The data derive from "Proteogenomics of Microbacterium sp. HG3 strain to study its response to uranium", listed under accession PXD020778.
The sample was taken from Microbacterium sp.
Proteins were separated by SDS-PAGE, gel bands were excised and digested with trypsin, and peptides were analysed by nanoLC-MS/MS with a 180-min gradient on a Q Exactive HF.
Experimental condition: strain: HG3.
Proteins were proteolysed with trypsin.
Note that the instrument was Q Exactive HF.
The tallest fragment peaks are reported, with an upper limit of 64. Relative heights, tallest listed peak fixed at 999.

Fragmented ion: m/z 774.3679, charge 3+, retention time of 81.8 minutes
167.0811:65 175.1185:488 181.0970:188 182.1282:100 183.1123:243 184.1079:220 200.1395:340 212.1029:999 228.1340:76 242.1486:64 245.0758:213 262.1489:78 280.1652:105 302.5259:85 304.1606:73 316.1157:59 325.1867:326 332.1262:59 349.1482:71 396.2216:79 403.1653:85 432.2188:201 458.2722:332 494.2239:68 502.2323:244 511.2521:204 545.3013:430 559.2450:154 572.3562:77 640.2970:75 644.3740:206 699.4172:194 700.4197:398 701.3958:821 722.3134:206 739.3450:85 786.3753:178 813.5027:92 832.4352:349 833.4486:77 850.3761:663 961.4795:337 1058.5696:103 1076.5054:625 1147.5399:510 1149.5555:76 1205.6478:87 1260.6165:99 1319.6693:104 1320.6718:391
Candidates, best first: {"M(ox)PSAVGYQPNLADEMGVLQER": "99%"}
PTMs: oxidation on M1
Mass error: -0.4 ppm
Share of listed intensity explained: 76%
Marked peaks: 175.1185 y1; 181.0970 b2-CH4SO; 184.1079 internal PN-CO; 200.1395 internal NL-CO; 212.1029 internal PN; 228.1340 internal NL; 242.1486 internal LQ; 245.0758 internal DE; 304.1606 y2; 316.1157 internal ADE; 325.1867 internal PNL; 332.1262 b3; 349.1482 internal GYQ; 396.2216 internal PNLA; 403.1653 b4; 432.2188 y3; 502.2323 b5; 511.2521 internal PNLAD; 545.3013 y4; 559.2450 b6; 640.2970 internal PNLADE; 644.3740 y5; 701.3958 y6; 722.3134 b7; 786.3753 b8-CH4SO; 832.4352 y7; 850.3761 b8; 961.4795 y8; 1076.5054 y9; 1147.5399 y10; 1260.6165 y11